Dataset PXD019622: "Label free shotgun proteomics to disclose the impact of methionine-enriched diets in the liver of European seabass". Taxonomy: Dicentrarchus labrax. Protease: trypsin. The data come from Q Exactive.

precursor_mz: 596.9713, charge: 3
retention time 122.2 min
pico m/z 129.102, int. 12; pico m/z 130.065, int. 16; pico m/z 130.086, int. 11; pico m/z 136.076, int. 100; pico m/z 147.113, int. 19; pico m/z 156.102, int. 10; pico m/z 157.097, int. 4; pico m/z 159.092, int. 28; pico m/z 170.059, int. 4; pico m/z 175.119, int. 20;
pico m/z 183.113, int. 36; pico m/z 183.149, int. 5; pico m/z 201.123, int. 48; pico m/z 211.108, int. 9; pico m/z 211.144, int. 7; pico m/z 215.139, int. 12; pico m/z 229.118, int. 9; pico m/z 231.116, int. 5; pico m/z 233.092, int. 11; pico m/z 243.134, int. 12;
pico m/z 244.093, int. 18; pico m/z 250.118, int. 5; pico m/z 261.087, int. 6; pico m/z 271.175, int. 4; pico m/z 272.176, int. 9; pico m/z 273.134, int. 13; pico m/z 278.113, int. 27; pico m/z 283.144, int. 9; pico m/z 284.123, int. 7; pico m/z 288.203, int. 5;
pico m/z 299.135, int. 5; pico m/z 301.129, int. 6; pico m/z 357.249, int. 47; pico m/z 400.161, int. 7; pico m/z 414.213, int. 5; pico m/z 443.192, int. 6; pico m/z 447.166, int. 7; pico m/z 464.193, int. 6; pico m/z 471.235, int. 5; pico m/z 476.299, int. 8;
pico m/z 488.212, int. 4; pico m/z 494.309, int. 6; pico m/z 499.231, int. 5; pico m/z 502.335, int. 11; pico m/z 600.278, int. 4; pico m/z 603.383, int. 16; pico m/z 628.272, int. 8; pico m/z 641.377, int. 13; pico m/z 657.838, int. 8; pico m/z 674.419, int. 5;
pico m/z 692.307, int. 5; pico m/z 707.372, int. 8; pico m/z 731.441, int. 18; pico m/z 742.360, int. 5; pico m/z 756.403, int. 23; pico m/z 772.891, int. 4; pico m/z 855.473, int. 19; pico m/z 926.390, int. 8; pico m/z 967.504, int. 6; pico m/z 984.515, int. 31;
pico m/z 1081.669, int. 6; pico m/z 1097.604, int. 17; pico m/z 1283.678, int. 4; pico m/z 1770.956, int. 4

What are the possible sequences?
EVYNWLEVDFHPLK
Match confidence: 99%

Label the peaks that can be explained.
mz,ion
136.076,imm. Y
201.123,a2
357.249,y3
984.515,y8
159.092,imm. W
278.113,int YN
756.403,y6
147.113,y1
855.473,y7
1097.604,y9
273.134,int NW-CO
641.377,y5
129.102,y1-H2O
215.139,int LE-CO
243.134,int LE
130.086,y1-NH3
229.118,b2
211.108,b2-H2O
476.299,y4-H2O
400.161,int DFH
211.144,int PL
494.309,y4
301.129,int NW
464.193,int YNW
183.149,int PL-CO
692.307,b5
250.118,int YN-CO
414.213,int NWL
499.231,int VDFH
1283.678,y10
488.212,b4-H2O